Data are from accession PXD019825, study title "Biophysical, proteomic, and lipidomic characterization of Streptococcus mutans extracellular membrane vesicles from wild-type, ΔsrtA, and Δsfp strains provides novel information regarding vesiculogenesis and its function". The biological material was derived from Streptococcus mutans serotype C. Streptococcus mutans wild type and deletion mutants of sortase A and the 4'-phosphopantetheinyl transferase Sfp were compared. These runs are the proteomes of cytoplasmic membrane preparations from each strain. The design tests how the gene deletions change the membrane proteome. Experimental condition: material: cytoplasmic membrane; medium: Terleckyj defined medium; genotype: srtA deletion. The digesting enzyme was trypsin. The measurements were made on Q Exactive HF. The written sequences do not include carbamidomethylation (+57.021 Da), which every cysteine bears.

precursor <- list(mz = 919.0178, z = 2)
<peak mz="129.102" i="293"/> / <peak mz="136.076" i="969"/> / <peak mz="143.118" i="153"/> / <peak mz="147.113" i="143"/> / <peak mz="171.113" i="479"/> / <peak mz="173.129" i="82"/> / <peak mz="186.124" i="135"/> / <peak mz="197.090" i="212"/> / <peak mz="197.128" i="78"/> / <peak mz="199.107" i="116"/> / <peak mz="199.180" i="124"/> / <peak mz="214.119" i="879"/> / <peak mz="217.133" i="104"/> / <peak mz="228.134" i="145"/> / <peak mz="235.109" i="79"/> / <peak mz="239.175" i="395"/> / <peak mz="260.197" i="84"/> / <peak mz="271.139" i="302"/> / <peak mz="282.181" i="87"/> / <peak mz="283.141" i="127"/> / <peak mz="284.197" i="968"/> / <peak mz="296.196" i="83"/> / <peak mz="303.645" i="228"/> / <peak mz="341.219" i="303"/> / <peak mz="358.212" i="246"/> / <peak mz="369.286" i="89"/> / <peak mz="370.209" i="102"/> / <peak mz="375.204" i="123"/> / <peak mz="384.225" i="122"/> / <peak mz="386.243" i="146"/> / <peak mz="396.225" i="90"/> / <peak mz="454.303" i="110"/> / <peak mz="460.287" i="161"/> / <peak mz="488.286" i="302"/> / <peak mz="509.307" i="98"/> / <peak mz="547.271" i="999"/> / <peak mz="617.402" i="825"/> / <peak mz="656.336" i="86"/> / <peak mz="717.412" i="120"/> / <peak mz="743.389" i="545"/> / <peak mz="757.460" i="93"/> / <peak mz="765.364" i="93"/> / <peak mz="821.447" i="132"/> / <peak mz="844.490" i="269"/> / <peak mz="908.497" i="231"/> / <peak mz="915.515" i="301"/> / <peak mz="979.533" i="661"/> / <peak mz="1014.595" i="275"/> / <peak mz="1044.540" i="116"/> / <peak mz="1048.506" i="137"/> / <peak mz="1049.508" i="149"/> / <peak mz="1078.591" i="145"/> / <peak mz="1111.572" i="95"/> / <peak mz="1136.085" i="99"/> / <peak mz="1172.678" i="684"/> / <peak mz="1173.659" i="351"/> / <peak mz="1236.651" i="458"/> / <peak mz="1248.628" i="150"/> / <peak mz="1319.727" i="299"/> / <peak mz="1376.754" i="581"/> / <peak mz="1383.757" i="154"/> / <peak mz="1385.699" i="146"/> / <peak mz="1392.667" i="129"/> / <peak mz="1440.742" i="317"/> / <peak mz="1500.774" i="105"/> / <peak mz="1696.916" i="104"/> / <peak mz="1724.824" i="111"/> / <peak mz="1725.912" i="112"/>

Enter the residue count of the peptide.
It contains 18 residues.

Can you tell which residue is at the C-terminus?
It is lysine (K).

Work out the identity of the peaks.
147.11 → y1
260.20 → y2
617.40 → y5
821.45 → y7
908.50 → y8
979.53 → y9
1078.59 → y10
1236.65 → y12
1383.76 → y13
1440.74 → y14
171.11 → b2
284.20 → b3
454.30 → b5
129.10 → y1-H2O
757.46 → y7-CH4SO
844.49 → y8-CH4SO
1014.60 → y10-CH4SO
1319.73 → y13-CH4SO
1376.75 → y14-CH4SO
143.12 → a2
341.22 → int GLLG
358.21 → int PFL
375.20 → int LGFG

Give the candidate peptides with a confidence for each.
1. IGLLGFGTVASGM[Oxidation]PFLLK, probability 99%

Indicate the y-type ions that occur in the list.
y1, y2, y5, y7, y8, y9, y10, y12, y13 and y14.

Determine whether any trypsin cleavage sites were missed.
No missed sites.